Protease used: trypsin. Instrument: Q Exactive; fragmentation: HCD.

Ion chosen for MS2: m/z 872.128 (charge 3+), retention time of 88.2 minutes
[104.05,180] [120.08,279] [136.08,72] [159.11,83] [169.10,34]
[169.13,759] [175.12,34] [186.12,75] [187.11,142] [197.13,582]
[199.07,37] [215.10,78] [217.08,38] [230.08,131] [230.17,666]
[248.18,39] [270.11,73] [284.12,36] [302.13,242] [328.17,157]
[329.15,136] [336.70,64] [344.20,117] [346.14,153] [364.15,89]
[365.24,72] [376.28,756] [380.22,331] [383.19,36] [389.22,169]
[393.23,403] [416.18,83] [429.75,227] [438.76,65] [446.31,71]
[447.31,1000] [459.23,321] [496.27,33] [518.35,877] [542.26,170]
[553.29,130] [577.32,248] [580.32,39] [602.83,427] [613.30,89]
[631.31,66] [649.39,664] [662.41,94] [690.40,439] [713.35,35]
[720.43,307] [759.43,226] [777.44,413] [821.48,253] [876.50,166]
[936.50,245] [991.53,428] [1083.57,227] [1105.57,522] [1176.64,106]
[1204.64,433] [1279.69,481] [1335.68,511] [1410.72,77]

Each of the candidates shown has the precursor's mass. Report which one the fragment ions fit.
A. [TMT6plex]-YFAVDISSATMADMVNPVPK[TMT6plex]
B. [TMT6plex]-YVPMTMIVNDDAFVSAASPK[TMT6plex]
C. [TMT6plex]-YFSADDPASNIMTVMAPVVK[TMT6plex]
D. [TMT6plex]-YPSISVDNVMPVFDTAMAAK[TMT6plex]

Answer: D

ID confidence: secure
Fragment annotation: 376.28 y1, 447.31 y2, 518.35 y3, 649.39 y4, 720.43 y5, 821.48 y6, 936.50 y7, 1083.57 y8, 1279.69 y10, 393.23 b1, 577.32 b3, 690.40 b4, 777.44 b5, 876.50 b6, 991.53 b7, 1105.57 b8, 1204.64 b9, 1335.68 b10, 759.43 b5-H2O, 365.24 a1, 662.41 a4, 1176.64 a9, 159.11 SV-CO internal, 169.10 SV-H2O internal, 169.13 PV-CO internal, 187.11 SV internal, 197.13 PV internal, 199.07 DT-H2O internal, 215.10 VD internal, 217.08 DT internal, 230.08 DN internal, 284.12 SVD-H2O internal, 302.13 SVD internal, 328.17 VMP internal, 329.15 VDN internal, 344.20 PVF internal, 346.14 FDT-H2O internal, 364.15 FDT internal, 416.18 SVDN internal, 459.23 PVFD internal, 631.31 PVFDTA internal, 104.05 imm M, 120.08 imm F, 136.08 imm Y, 230.17 cleaved tag